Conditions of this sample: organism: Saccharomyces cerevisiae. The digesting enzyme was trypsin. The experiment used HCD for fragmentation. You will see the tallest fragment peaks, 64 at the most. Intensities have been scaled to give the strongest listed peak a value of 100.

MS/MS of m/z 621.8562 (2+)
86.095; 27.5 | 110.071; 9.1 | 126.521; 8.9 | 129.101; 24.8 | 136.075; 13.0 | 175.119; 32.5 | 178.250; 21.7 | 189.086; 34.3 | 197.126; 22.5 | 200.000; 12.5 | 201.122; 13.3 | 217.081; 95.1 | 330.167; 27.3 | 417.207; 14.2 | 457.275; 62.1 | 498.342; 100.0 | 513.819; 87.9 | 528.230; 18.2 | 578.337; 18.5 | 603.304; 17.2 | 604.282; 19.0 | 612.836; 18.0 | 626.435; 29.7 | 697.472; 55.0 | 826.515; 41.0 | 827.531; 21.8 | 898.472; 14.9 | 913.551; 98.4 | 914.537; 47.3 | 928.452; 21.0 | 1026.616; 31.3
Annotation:
- 86.10: L/I immonium
- 175.12: y1
- 189.09: a2
- 201.12: int. LS
- 217.08: b2
- 330.17: b3
- 457.28: y8^2+
- 498.34: y4
- 513.82: y9^2+
- 528.23: b5-H2O
- 578.34: y10^2+
- 626.44: y5
- 697.47: y6
- 826.52: y7
- 913.55: y8
- 1026.62: y9
Best match: SELSEAKPLIR - confident
Mods: none
Precursor error: -0.1 ppm
Matched intensity: 73%
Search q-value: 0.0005
Neutral mass: 1241.698 Da
Order not shown by the fragments: P8-I10